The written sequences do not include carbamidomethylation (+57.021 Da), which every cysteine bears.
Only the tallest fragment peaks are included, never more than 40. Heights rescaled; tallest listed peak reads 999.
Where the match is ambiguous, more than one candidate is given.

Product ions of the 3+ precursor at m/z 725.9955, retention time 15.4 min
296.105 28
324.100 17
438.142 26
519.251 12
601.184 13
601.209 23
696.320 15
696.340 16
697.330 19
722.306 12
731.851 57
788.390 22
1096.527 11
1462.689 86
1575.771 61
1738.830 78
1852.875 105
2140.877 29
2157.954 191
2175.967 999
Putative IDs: {"CYNYLAGTHTYDVVENTR": "90%"}
Chemical formula: C94H138N26O32S; Theoretical neutral mass: 2174.9691 Da; Precursor mass error: -2.0 ppm; Bond coverage: 6 of 17; Organism: Akkermansia muciniphila; Neutral mass: 2174.965 Da; Order not shown by the fragments: C1-Y2, A6-H9, T10-V14, E15-R18
Ions assigned:
y4 519.251
y9 1096.527
y13 1462.689
y13²⁺ 731.851
y14 +L 1575.771
y14²⁺ 788.390
y15 +Y 1738.830
y16 +N 1852.875
b2 +CY 324.100
b3 +N 438.142
b4 +Y 601.209
a2 296.105
precursor 2175.967

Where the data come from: The sample was taken from Akkermansia muciniphila ATCC BAA-835. The study asks how glycans shape growth and protein expression of Akkermansia muciniphila, Bifidobacterium breve and Bifidobacterium longum in monoculture and pairwise co-culture. Cultures were grown anaerobically for 24 h in BHI base medium alone or with glucose + N-acetylglucosamine, mucin or arabinoxylan, with three biological replicates each, and analysed by label-free proteomics. Sample conditions: strain: ATCC BAA-835; treatment: monoculture; medium: BHI base medium; material: cell pellet; time: 24 h. Digestion enzyme: trypsin. Instrument used: timsTOF Pro.